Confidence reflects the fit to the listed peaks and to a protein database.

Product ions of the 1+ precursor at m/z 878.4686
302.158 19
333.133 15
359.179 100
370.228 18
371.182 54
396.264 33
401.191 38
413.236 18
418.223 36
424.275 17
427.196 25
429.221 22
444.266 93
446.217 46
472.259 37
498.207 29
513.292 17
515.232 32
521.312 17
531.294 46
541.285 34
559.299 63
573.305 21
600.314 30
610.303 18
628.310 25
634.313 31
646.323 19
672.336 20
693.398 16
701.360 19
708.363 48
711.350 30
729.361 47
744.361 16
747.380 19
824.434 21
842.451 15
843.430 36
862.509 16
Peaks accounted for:
y7+: 708.363
b3+: 302.158
b4+: 359.179
b5+: 472.259
b6+: 559.299
b7+: 646.323
b8+: 747.380
b6-H2O+: 541.285
b7-H2O+: 628.310
b8-H2O+: 729.361
a5+: 444.266
a6+: 531.294
Proposed peptide: GLMGISSTL (confidence 0.99)
Modified residues: none | Formula: C37H67N9O13S | Calculated mass: 877.4579 Da | Error: +3.9 ppm | Explained intensity: 44% | Cleavages seen: 7 of 8 | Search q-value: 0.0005 | From protein: NF-kappa-B inhibitor epsilon (NFKBIE, O00221) | Residues: 448-456 | Protein's organism: Homo sapiens | Neutral mass: 877.461 Da | Order taken from the database: G1-L2

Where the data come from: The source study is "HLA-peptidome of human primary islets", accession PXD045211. organism=Homo sapiens. Islets lysed by bead beating in IGEPAL buffer; HLA-I complexes immunoprecipitated with W6/32 beads, peptides acid-eluted, 5 kDa filtered, C18 cleaned; nanoElute Aurora C18 60 min gradient on timsTOF SCP, DDA-PASEF. The peptides were not produced by a protease digestion step. Acquisition was done on timsTOF SCP.